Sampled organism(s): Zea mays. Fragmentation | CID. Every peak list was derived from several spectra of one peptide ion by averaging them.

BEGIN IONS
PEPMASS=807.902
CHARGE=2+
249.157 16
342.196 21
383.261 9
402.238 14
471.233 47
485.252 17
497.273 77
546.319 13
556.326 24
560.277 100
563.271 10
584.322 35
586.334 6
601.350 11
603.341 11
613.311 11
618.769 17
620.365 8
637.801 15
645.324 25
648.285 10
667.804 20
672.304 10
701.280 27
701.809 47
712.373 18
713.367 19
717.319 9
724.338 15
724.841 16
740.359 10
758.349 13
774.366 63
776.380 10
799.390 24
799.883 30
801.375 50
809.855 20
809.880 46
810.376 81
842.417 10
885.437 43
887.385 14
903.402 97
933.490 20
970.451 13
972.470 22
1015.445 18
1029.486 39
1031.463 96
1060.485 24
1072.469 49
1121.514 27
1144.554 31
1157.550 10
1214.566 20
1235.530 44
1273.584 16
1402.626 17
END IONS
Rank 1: VIEELQEENENLR - almost certain
Calculated mass: 1613.7897 Da | Matched intensity: 40% | Order not shown by the fragments: N9-E10, N11-R13
Peak assignments: 903.402 -> y7 | 1031.463 -> y8 | 774.366 -> y6 | 701.809 -> y11^2+ | 471.233 -> b4 | 584.322 -> b5 | 1144.554 -> y9 | 799.883 -> parent-NH3^2+ iso1 | 645.324 -> y5 | 556.326 -> a5 | 799.390 -> parent-NH3^2+ | 342.196 -> b3 | 712.373 -> b6 | 1402.626 -> y11 | 485.252 -> internal-IEEL | 1273.584 -> y10 | 402.238 -> y3 | 758.349 -> y12^2+ | 970.451 -> b8